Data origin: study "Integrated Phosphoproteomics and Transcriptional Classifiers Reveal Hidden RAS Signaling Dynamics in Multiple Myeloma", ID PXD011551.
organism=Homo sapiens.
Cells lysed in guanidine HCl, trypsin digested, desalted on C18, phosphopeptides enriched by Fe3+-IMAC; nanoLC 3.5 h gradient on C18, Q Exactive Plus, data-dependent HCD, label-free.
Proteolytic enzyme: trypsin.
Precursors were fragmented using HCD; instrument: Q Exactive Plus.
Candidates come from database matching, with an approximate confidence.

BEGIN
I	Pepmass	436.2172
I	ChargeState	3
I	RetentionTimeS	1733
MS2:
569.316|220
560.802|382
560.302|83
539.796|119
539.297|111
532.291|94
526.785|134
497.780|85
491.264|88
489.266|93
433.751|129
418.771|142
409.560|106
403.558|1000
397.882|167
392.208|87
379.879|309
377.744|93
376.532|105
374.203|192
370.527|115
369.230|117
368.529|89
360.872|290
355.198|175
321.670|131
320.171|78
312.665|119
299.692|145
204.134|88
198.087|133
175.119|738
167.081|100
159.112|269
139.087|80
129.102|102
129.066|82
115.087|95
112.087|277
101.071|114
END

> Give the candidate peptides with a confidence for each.
  AGS[+79.9663]QERGPLRR [secure]

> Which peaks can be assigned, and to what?
  403.558 prec-98(3+)
  175.119 y(1)
  112.087 Imm-R-17
  569.316 y(10)-98(2+)
  299.692 y(5)(2+)
  198.087 b(3)-98
  433.751 y(7)-17(2+)
  369.230 y(6)-17(2+)
  101.071 a(2)
  377.744 y(6)(2+)
  497.780 y(8)-17(2+)
  129.066 b(2)

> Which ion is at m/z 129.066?
The peak at m/z 129.066 is assigned to b(2), which represents the first 2 residues (AG), charge 1+.

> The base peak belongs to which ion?
m/z 403.558, ion prec-98(3+), the whole peptide after loss of phosphoric acid.

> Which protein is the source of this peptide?
YLP motif-containing protein 1 (YLPM1, P49750), residues 1117 to 1127.

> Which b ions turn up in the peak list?
b2.